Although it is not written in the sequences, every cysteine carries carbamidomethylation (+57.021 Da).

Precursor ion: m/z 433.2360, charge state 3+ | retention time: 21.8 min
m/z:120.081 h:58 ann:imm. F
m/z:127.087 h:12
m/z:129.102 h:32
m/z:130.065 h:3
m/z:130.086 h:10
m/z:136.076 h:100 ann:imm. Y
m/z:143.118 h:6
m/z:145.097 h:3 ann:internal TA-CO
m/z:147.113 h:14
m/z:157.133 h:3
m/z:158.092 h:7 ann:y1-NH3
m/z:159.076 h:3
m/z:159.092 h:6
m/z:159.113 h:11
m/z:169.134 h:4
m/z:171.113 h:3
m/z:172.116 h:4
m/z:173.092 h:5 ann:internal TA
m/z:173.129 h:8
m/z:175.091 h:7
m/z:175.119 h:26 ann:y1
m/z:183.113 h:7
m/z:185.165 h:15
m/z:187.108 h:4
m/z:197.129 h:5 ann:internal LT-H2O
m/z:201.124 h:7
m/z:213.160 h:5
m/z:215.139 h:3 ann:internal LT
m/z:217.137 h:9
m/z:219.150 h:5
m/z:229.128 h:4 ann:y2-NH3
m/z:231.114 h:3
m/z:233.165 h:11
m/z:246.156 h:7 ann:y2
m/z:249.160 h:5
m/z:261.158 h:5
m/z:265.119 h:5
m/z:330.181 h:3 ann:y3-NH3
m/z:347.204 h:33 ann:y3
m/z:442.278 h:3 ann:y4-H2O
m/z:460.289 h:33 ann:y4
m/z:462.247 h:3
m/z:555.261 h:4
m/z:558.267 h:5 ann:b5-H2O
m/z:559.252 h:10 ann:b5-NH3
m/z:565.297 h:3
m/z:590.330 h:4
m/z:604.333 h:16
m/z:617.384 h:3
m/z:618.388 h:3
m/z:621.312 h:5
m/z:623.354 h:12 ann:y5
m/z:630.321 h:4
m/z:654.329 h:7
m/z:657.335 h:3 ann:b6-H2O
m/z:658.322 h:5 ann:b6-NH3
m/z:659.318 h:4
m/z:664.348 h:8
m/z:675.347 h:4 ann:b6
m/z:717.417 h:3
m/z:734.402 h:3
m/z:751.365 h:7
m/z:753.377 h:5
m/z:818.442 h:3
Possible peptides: {"QFKGDVYLTAR": "confident, 99%"}
Modifications: none; Bonds covered: 5 of 10

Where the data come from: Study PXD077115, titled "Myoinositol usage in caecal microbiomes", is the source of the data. Source species: Gallus gallus. Experimental condition: material: enrichment culture cell pellet from caecal digesta; treatment: 13C-labelled myo-inositol, 1 mM; dose: 1 mM; time: 8 hour incubation; medium: anaerobic minimal medium, 39 °C. The sample was digested using trypsin. The fragmentation method was HCD, and the measurements were made on Q Exactive HF.